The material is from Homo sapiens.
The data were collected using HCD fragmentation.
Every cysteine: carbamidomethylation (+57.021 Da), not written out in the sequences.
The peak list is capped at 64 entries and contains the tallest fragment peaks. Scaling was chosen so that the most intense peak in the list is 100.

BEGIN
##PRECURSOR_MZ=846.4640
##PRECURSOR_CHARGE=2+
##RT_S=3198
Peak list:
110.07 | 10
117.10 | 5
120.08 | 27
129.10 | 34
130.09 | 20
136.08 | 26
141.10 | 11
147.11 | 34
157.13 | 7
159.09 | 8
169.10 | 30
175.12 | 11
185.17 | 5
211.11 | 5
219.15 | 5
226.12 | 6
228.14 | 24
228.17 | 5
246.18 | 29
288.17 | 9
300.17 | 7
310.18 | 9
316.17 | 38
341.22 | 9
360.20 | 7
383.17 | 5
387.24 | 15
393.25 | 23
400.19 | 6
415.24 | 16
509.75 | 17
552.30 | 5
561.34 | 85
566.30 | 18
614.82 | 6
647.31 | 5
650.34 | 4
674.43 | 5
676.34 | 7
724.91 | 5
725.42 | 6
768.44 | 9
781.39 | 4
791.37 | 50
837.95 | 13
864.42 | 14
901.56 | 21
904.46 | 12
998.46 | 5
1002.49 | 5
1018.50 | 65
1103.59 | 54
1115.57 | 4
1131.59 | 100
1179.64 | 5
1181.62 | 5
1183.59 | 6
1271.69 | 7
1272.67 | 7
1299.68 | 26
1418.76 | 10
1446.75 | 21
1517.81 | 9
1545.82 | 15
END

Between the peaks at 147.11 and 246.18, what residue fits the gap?
Observed 99.07, residue mass 99.07, matched to valine (V).

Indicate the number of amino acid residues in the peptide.
15 residues long.

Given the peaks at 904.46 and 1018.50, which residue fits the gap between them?
Subtraction gives 114.04, which matches the residue mass of asparagine (N) (114.04).

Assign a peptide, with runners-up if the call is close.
{"GADRIYDLNIPAFVK": "99%"}

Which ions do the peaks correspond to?
imm F = 120.08, y1-H2O = 129.10, y1-NH3 = 130.09, imm Y = 136.08, internal PA-CO = 141.10, y1 = 147.11, internal PA = 169.10, internal LN = 228.14, y2-H2O = 228.17, y2 = 246.18, internal PAF = 316.17, internal LNI = 341.22, b4-NH3 = 383.17, y3 = 393.25, b4 = 400.19, internal PAFV = 415.24, b9²⁺ = 509.75, y5 = 561.34, b10²⁺ = 566.30, b11²⁺ = 614.82, b12²⁺ = 650.34, y6 = 674.43, b6 = 676.34, b7 = 791.37, parent-NH3²⁺ = 837.95, y8 = 901.56, b8 = 904.46, b9 = 1018.50, a10 = 1103.59, b10 = 1131.59, y10 = 1179.64, a12 = 1271.69, b12 = 1299.68, a13 = 1418.76, b13 = 1446.75, b14 = 1545.82

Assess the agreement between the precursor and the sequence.
Compared with the calculated m/z (846.4594), the error amounts to +5.4 ppm.

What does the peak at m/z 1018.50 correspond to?
m/z 1018.50 is b9: the first 9 residues (GADRIYDLN), charge 1+.

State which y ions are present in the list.
y1, y2, y3, y5, y6, y8 and y10.

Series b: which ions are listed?
b4, b6, b7, b8, b9, b10, b11, b12, b13 and b14.